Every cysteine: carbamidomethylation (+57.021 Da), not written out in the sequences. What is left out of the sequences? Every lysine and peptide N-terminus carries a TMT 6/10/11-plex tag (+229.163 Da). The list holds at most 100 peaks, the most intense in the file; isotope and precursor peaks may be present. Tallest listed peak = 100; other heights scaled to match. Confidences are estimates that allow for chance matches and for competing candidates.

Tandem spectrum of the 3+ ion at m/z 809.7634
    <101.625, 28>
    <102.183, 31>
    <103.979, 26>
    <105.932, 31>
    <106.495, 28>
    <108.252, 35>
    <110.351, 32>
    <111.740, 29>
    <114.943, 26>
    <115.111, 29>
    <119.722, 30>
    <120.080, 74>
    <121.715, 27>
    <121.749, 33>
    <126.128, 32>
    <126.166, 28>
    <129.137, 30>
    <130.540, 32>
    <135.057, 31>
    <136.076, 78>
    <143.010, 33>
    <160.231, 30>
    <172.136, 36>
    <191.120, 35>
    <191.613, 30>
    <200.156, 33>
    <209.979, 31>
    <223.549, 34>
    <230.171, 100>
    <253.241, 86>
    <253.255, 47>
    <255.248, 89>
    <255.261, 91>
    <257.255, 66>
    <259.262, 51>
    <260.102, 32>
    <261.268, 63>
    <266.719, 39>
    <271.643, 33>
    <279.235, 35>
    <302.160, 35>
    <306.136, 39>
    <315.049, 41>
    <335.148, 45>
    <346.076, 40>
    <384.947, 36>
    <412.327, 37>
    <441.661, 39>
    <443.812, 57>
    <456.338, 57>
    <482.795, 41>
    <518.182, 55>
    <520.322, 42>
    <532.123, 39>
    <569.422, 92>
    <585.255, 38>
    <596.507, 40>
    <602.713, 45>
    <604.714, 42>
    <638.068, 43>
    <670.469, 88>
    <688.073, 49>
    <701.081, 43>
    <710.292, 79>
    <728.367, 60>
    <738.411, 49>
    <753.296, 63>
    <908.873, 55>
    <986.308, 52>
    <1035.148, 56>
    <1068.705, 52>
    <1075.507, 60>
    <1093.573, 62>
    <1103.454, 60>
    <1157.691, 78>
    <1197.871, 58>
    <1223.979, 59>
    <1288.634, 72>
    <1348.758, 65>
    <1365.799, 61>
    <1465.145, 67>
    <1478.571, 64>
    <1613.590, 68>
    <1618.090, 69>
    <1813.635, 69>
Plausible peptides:
  LLLTVTTADYQGVIPYDCR - high
Calculated monoisotopic mass: 2426.2718 Da; Error: -1.4 ppm; Share of listed intensity explained: 16%; Bond coverage: 6 of 18; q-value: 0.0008; From protein: ZP domain-containing protein (MGAL_10B092355A, A0A8B6GHH0); Residues: 197-215; Residues the ladder does not order: L1-L2, V5-D9, Y10-I14, P15-D17, C18-R19
Annotated peaks: 230.171 = intact tag; 569.422 = b3; 670.469 = b4; 710.292 = y5; 136.076 = Imm-Y; 1157.691 = b9; 456.338 = b2; 335.148 = y2; 126.128 = reporter ion; 129.137 = reporter ion

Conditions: The sample was sourced from Mytilus galloprovincialis. Protein extraction, acetone precipitation, TCEP reduction, iodoacetamide alkylation, trypsin digestion, TMT10plex labelling, multiplexing and pre-fractionation into 8 fractions; LC-ESI-MS/MS on an LTQ Orbitrap Elite. The protease here was trypsin. The spectra were recorded on LTQ Orbitrap Elite.